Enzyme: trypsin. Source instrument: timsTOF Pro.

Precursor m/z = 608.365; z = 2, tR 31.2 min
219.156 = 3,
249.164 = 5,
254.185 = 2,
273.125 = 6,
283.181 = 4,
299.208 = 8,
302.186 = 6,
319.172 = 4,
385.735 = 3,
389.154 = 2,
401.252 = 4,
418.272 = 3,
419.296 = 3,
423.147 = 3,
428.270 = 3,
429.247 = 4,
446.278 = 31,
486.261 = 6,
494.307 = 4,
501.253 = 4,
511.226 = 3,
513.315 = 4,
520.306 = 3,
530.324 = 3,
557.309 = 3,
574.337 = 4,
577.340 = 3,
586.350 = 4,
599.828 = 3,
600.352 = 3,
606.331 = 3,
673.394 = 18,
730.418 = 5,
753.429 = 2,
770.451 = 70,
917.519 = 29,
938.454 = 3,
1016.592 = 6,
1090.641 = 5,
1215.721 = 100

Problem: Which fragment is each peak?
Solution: {"574.337": "y6", "673.394": "y7", "917.519": "y9", "1016.592": "y10", "299.208": "b3", "446.278": "b4", "770.451": "b8", "385.735": "b8++", "486.261": "y5-NH3", "557.309": "y6-NH3", "428.270": "b4-H2O", "429.247": "b4-NH3", "753.429": "b8-NH3", "1215.721": "precursor"}

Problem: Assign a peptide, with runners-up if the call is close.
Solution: KAVFPVAGLGTR [99%]

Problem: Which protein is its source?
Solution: UTP--glucose-1-phosphate uridylyltransferase (galU, Q57A12), residues 9 to 20.

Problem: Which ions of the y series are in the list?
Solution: y6, y7, y9 and y10.

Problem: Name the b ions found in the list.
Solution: b3, b4 and b8.